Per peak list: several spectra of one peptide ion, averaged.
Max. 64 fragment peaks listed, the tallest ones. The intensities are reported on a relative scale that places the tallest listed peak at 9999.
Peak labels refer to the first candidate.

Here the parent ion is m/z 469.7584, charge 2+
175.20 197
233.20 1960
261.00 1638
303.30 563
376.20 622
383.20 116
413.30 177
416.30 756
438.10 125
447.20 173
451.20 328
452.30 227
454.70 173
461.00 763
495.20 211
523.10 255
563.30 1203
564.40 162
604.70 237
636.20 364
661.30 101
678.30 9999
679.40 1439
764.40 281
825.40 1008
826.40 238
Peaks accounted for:
303.30 → y2 +QR
416.30 → y3 +L
563.30 → y4 +F
678.30 → y5 +D
825.40 → y6 +F
261.00 → b2 +IF
376.20 → b3 +D
523.10 → b4 +F
636.20 → b5 +L
764.40 → b6 +Q
233.20 → a2
495.20 → a4
564.40 → y4 13C
679.40 → y5 13C
826.40 → y6 13C
Best candidate: IFDFLQR
ID confidence: 99%
Runners-up: nothing close
Matched intensity: 89% | Backbone bonds with an ion: 6 of 6 | Protein match: Serine/threonine-protein phosphatase 2A activator 1 (rrd1, O36016) | Order not fixed by the main ion series: none

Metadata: Sample source (organism): Schizosaccharomyces pombe. Fragmented using CID. Expect fragment mass errors of up to 0.5 m/z.